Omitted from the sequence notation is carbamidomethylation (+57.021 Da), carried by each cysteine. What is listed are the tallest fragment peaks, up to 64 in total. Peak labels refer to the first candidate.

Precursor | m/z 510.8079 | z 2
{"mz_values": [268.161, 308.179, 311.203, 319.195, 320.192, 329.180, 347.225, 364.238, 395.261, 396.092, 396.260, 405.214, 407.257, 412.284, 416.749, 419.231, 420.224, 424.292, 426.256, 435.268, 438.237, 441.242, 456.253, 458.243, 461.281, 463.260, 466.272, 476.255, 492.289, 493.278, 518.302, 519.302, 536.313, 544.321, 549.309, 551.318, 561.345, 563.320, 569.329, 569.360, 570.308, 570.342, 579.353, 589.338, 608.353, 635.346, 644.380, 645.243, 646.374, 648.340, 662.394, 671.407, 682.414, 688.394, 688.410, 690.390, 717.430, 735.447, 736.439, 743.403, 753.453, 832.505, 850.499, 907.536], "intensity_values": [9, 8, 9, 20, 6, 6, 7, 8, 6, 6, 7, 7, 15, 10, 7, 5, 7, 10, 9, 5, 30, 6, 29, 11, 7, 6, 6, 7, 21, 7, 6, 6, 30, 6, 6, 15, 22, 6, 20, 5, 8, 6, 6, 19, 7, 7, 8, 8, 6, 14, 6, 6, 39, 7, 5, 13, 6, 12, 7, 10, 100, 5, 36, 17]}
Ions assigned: [(319.195, "y3"), (456.253, "y4"), (569.329, "y5"), (682.414, "y6"), (753.453, "y7"), (850.499, "y8"), (907.536, "y9"), (268.161, "b3"), (438.237, "y4-H2O"), (551.318, "y5-H2O"), (735.447, "y7-H2O"), (736.439, "y7-NH3"), (832.505, "y8-H2O"), (416.749, "y8-H2O++"), (395.261, "internal-PALI"), (435.268, "internal-ALIH")]
Peptide: LGPALIHTAK
Reliability: very strong
Calculated mass: 1019.6128 Da | Explained intensity: 46% | Bonds covered: 7 of 9 | Neutral mass: 1019.601 Da | Cleavage: one end was not made by the enzyme | Stretches of unproven order: T8-K10

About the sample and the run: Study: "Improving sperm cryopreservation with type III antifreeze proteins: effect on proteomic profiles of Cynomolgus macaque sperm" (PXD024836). Recorded for this sample: organism: Macaca fascicularis; material: sperm. Digested with trypsin. What were the spectra measured on? timsTOF Pro.